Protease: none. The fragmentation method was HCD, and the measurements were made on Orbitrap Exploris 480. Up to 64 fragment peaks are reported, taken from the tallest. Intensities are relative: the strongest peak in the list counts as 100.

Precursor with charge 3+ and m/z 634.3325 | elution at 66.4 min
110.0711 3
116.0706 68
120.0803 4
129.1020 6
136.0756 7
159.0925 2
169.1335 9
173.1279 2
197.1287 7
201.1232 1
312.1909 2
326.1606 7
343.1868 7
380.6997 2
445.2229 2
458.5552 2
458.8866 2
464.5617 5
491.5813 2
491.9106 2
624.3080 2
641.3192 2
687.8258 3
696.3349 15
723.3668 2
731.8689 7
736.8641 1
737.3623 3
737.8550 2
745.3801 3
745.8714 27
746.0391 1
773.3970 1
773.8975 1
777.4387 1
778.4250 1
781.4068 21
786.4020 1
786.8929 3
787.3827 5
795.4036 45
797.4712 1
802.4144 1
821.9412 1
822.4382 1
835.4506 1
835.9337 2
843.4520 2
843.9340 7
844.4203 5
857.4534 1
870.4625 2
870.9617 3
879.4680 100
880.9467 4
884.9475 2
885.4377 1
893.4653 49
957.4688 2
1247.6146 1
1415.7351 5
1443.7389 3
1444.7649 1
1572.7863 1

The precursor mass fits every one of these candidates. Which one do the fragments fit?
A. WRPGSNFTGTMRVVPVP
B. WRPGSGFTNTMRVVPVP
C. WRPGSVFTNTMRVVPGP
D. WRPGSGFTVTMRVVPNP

Candidate B.

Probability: 99%
Ion assignments: y1+ +P = 116.0706, y3+ +PV = 312.1909, y7+ = 797.4712, b2+ +WR = 343.1868, b6+ = 641.3192, b8++ +FT = 445.2229, b12++ = 696.3349, b13++ +V = 745.8714, b14++ +V = 795.4036, b15++ +P = 843.9340, b16++ +V = 893.4653, y2-H2O+ = 197.1287, y14-H2O+ = 1443.7389, b2-NH3+ = 326.1606, b12-NH3++ = 687.8258, b13-H2O++ = 736.8641, b13-NH3++ = 737.3623, b14-NH3+ = 1572.7863, b14-H2O++ = 786.4020, b14-NH3++ = 786.8929, b16-NH3++ = 884.9475, immonium F = 120.0803, immonium W = 159.0925